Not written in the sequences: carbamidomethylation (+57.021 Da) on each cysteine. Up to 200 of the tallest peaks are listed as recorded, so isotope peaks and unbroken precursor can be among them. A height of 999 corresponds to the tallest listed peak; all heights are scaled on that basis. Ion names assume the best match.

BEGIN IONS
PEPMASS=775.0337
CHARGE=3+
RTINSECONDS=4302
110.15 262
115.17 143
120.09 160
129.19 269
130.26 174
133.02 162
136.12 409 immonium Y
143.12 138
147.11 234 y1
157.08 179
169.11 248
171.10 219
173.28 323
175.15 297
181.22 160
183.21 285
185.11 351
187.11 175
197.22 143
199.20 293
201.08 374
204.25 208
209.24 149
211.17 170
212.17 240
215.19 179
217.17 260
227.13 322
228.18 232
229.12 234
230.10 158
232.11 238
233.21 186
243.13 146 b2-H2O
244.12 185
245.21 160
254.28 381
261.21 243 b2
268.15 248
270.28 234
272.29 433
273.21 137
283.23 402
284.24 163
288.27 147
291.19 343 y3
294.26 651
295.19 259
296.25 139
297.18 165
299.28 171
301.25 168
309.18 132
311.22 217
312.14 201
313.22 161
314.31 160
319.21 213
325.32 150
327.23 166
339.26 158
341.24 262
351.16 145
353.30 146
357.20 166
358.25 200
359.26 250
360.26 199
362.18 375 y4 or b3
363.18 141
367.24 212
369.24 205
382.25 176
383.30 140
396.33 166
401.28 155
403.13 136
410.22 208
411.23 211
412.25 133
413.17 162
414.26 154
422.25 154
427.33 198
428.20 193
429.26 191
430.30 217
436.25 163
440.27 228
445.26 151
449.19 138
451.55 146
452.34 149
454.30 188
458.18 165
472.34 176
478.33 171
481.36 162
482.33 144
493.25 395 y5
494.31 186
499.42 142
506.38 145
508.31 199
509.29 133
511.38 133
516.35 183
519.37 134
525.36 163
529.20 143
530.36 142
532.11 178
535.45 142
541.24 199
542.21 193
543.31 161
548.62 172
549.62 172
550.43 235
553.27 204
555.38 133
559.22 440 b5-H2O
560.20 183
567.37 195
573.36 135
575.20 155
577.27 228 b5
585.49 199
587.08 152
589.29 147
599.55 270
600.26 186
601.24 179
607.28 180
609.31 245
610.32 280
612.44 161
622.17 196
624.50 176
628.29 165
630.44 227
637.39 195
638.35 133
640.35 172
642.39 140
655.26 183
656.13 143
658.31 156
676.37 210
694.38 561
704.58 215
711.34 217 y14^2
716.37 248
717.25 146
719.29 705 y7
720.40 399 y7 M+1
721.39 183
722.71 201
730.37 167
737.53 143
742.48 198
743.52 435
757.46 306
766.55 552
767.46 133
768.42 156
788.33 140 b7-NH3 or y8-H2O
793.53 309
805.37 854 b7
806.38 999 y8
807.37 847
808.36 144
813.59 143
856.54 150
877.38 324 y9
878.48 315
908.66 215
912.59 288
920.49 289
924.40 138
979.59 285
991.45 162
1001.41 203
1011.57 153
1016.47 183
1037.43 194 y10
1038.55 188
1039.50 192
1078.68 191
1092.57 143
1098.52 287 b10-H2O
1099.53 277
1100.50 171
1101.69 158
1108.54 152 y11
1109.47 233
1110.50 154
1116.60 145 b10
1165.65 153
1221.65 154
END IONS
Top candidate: YPTQSPMPLTVACASPEMASGK (0.99)
Calculated monoisotopic mass: 2322.0694 Da
Precursor mass error: +4.2 ppm
Bonds covered: 13 of 21
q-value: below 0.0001
Neutral mass: 2322.079 Da
Order taken from the database: Y1-P2, T3-S5, P6-M7, L9-T10, P16-E17, M18-A19, S20-G21

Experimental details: In terms of species, the sample is from Salmonella phage SPN3US. Sample conditions: material: cells; medium: M9CA medium with glucose. The digest was prepared with trypsin. Instrument of acquisition: Orbitrap Fusion Lumos. Low-resolution MS/MS; allow 0.5 m/z on fragment masses.